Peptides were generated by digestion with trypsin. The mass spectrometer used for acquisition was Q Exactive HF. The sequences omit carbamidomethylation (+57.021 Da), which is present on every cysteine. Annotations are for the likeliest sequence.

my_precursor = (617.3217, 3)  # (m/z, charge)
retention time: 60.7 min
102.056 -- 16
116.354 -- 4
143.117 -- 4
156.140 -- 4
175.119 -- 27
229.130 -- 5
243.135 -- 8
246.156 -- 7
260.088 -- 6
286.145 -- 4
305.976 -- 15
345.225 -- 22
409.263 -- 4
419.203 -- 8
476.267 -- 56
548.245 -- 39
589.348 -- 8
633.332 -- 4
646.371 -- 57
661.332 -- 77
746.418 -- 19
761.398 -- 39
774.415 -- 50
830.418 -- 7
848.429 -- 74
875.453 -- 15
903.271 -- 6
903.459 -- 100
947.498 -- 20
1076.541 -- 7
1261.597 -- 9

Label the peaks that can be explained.
102.056 imm(E) | 175.119 y1 | 229.130 y2-NH3 | 243.135 int EI | 246.156 y2 | 260.088 int SDG | 345.225 y3 | 419.203 b3 | 476.267 y4 | 548.245 b4 | 589.348 y5 | 633.332 a5 | 646.371 y6 | 661.332 b5 | 746.418 a6 | 761.398 y7 | 774.415 b6 | 830.418 y8-H2O | 848.429 y8 | 903.459 b7 | 947.498 y9 | 1076.541 y10 | 1261.597 b11

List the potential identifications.
RFDEILEVSDGIMVAR (confident, 99%)

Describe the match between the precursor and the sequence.
The deviation from the calculated m/z of 617.3207 is +1.6 ppm.